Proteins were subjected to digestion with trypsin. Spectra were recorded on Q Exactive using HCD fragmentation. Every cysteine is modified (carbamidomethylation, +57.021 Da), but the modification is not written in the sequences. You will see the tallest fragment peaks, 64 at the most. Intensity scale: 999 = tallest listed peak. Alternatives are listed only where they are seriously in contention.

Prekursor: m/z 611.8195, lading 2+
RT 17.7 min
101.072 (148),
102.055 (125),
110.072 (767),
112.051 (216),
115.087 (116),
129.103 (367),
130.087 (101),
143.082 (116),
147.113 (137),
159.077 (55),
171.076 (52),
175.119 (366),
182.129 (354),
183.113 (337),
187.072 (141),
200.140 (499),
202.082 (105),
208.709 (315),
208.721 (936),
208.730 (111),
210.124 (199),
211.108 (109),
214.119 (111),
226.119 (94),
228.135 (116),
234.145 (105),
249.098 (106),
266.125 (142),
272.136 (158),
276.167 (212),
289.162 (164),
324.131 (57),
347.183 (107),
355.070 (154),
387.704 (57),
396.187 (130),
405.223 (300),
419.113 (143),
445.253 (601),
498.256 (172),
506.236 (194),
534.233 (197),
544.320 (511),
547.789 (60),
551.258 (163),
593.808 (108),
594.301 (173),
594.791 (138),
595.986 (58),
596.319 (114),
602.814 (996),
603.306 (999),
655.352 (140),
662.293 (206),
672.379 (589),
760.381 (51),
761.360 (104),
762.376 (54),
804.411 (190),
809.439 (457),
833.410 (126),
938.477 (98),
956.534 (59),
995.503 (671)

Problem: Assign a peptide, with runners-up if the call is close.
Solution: {"QVGEHQVGVNR": "confident"}

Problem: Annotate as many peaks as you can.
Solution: {"y1": 175.119, "y2": 289.162, "y4": 445.253, "y5": 544.320, "y6": 672.379, "y7": 809.439, "y7++": 405.223, "y8": 938.477, "y9": 995.503, "y9++": 498.256, "y10++": 547.789, "b2": 228.135, "b5": 551.258, "y2-NH3": 272.136, "y6-NH3": 655.352, "b2-H2O": 210.124, "b2-NH3": 211.108, "b4-H2O": 396.187, "b5-NH3": 534.233, "b6-NH3": 662.293, "b7-H2O": 760.381, "b7-NH3": 761.360, "a1": 101.072, "a2": 200.140, "p-H2O++": 602.814, "p-NH3++": 603.306, "internal-GE-CO": 159.077, "internal-GE": 187.072, "internal-VN": 214.119, "internal-HQ": 266.125, "internal-GEH": 324.131, "imm(E)": 102.055, "imm(H)": 110.072}

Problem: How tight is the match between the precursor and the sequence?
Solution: Expected m/z 611.8180; deviation +2.5 ppm.